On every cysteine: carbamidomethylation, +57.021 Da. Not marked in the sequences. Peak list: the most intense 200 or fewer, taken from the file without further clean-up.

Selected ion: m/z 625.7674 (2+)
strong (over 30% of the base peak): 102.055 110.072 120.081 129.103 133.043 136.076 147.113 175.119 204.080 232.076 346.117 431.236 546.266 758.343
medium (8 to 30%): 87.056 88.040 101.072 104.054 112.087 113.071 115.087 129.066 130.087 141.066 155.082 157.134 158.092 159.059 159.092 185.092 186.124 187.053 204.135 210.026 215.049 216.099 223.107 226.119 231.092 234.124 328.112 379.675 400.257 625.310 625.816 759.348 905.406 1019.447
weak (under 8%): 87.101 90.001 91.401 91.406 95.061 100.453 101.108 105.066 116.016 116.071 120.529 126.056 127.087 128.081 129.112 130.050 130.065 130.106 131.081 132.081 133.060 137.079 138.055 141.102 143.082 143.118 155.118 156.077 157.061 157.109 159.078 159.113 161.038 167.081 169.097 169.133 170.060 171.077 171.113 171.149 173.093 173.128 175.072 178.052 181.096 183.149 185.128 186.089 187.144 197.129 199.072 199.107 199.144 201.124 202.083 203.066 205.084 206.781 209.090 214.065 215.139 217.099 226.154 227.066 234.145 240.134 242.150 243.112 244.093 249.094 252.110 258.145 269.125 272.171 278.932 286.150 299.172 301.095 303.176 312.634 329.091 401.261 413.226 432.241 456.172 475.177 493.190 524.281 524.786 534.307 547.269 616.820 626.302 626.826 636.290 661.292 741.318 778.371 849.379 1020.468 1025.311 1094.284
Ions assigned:
* 175.119 = y1
* 303.176 = y2
* 431.236 = y3
* 546.266 = y4
* 661.292 = y5
* 758.343 = y6
* 379.675 = y6++
* 905.406 = y7
* 1019.447 = y8
* 232.076 = b2
* 346.117 = b3
* 493.190 = b4
* 157.109 = y1-H2O
* 158.092 = y1-NH3
* 286.150 = y2-NH3
* 413.226 = y3-H2O
* 741.318 = y6-NH3
* 214.065 = b2-H2O
* 328.112 = b3-H2O
* 329.091 = b3-NH3
* 475.177 = b4-H2O
* 133.043 = a1
* 204.080 = a2
* 456.172 = internal PDDQ
* 87.056 = immonium N
* 88.040 = immonium D
* 101.072 = immonium Q
* 112.087 = immonium R-NH3
* 120.081 = immonium F
* 129.112 = immonium R
* 205.084 = a2 isotope
* 432.241 = y3 isotope
* 547.269 = y4 isotope
* 759.348 = y6 isotope
Call: CANFPDDQQR, near certain, 99%
Modifications: only the fixed ones
Matched intensity: 40%
Bonds covered: 8 of 9
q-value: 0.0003
Protein's organism: Glycine max
Precursor neutral mass: 1249.520 Da

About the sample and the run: The sample originates from Glycine max. Stem protein extract; anti-GFP magnetic bead co-IP; on-bead trypsin digestion; HLB cleanup; Easy-nLC 1000 C18 nano-LC, 150 min gradient; Q Exactive top-10 DDA, m/z 300–2000. Conditions of this sample: strain: Williams 82; material: stem; genotype: GmIFS2-YFP transgenic; treatment: Sclerotinia sclerotiorum infection; extract: anti-GFP co-immunoprecipitation. The peptides come from proteins digested with trypsin. Mass spectrometer used: Q Exactive.